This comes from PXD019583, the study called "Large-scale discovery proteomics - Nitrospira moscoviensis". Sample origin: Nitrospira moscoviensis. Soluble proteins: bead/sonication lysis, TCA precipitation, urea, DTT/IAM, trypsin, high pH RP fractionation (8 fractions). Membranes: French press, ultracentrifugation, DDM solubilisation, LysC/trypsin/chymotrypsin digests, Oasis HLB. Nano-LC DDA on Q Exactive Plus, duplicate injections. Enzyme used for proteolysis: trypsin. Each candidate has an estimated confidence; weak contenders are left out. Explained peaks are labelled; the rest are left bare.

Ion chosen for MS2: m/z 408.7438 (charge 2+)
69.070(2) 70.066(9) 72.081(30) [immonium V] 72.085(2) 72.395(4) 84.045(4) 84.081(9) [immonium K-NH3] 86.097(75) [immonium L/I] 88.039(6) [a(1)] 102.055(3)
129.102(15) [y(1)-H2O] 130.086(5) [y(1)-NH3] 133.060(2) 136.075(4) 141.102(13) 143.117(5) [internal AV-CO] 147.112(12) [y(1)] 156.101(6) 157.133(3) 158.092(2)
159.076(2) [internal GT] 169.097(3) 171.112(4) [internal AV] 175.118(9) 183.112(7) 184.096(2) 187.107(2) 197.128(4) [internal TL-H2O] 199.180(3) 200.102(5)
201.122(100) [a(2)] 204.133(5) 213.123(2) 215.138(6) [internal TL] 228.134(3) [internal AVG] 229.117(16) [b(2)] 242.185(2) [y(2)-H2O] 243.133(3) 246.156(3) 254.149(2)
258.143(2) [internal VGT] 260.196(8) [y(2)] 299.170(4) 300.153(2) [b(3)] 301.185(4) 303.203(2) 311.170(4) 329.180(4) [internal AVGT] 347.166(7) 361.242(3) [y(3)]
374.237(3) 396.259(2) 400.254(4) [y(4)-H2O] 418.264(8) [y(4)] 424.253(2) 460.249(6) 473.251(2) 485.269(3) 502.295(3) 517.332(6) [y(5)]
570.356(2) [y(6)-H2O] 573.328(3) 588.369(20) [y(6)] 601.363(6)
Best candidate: DIAVGTLK
ID confidence: 0.99
Formula: C36H65N9O12
Calculated monoisotopic mass: 815.4753 Da
Precursor error: -2.7 ppm
Protein match: HEAT repeat domain-containing protein (NITMOv2_4497, A0A0K2GIV6)
Protein's organism: Nitrospira moscoviensis
Order taken from the database: D1-I2